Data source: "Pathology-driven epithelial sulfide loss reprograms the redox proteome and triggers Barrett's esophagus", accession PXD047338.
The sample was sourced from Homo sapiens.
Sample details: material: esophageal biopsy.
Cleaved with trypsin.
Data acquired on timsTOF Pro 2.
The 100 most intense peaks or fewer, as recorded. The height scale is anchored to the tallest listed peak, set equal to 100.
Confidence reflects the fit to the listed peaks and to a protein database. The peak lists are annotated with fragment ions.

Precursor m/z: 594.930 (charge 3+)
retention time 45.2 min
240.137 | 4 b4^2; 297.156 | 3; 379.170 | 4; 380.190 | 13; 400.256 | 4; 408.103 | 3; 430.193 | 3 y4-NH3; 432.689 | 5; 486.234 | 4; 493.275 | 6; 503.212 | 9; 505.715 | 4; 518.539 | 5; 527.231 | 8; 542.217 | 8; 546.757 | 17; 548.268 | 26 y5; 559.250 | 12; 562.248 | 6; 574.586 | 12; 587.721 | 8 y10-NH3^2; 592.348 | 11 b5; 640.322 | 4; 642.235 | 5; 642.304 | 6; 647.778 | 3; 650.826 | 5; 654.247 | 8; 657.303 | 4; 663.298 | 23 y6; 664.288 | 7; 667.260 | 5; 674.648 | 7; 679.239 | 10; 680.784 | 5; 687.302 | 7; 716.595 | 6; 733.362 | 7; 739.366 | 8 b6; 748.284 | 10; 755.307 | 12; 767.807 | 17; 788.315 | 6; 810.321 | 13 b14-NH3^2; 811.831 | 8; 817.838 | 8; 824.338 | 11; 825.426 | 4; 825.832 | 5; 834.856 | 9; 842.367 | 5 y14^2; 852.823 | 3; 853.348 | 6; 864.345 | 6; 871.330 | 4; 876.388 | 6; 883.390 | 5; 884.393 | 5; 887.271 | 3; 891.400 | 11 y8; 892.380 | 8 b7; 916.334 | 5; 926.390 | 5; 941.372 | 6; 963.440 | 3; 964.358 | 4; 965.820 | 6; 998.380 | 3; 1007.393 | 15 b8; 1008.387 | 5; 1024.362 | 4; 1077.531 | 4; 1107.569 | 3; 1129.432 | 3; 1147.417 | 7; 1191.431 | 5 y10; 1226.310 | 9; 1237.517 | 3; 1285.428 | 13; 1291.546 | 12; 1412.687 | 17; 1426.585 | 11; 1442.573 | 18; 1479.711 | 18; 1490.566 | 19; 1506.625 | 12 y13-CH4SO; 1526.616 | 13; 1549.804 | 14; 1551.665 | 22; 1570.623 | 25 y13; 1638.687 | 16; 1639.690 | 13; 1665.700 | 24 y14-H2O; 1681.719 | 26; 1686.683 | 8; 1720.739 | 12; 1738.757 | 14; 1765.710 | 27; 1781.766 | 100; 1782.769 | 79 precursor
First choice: VIEHIM[+15.9949]EDLDTNADK, carrying an aluminium ion in place of three protons (+23.958 Da) at an undetermined site (0.90)
Source protein: Protein S100-A9 (S100A9, P06702) | Organism: Homo sapiens | Observed mass: 1781.768 Da